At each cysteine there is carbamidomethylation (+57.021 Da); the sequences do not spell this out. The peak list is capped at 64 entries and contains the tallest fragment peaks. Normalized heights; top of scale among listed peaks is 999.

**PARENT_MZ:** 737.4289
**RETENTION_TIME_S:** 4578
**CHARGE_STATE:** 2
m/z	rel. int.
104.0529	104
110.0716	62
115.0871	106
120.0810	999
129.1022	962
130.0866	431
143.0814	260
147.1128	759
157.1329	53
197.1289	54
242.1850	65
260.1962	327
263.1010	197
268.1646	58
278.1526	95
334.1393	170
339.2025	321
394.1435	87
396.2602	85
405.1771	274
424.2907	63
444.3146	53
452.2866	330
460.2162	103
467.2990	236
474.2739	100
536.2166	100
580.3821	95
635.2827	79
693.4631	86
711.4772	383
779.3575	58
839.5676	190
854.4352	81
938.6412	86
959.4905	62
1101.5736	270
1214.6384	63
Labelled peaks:
y1: 147.11
y2: 260.20
y4: 444.31
y7: 711.48
y8: 839.57
y9: 938.64
b2: 143.08
b4: 405.18
b5: 536.22
b6: 635.28
b11: 1101.57
b12: 1214.64
y1-H2O: 129.10
y1-NH3: 130.09
y2-H2O: 242.19
a2: 115.09
internal FD: 263.10
internal PAV: 268.16
internal AFD: 334.14
internal PAVA: 339.20
internal FDM: 394.14
internal VKPA: 396.26
internal PAVAI: 452.29
imm. M: 104.05
imm. F: 120.08
Potential peptides: {"AAFDMVKPAVAIIK": 0.99}
Modified residues: none
Theoretical neutral mass: 1472.8425 Da
Bond coverage: 9 of 13
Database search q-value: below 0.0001
Source protein: Bifunctional purine biosynthesis protein PurH (purH, A0A4Y3QIF2)
Position in protein: 277-290
Measured neutral mass: 1472.843 Da
Order taken from the database: F3-D4, P8-V10

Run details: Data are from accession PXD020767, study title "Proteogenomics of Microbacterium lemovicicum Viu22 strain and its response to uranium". organism=Microbacterium sp. LEw-1055. Experimental condition: strain: Viu22. Digestion was done with trypsin. Tandem mass spectra were obtained on Q Exactive HF.